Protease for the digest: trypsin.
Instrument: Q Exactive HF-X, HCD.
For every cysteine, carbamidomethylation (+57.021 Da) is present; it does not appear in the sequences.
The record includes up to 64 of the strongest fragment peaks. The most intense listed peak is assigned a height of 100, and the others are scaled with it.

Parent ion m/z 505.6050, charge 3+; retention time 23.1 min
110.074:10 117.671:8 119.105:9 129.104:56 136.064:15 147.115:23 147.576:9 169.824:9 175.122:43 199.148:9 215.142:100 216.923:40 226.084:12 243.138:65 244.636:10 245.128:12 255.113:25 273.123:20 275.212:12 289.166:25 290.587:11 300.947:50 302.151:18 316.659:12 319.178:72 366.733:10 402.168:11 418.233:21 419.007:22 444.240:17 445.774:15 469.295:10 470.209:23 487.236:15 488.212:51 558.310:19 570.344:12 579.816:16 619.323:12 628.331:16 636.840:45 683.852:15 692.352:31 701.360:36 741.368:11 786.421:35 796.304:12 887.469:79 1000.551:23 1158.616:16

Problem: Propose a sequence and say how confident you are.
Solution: IENGTITSETGHKK
Reliability: confident
Close rivals: none found

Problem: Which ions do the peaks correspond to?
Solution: 147.115 [y1] | 275.212 [y2] | 469.295 [y4] | 570.344 [y5] | 786.421 [y7] | 887.469 [y8] | 444.240 [y8++] | 1000.551 [y9] | 1158.616 [y11] | 579.816 [y11++] | 636.840 [y12++] | 701.360 [y13++] | 243.138 [b2] | 628.331 [b6] | 129.104 [y1-H2O] | 692.352 [y13-H2O++] | 215.142 [a2] | 255.113 [internal-NGT-H2O] | 273.123 [internal-NGT] | 402.168 [internal-ENGT] | 110.074 [H immonium]

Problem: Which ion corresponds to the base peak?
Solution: The peak at m/z 215.142 comes from a2, that is, the first 2 residues (IE), charge 1+, minus CO.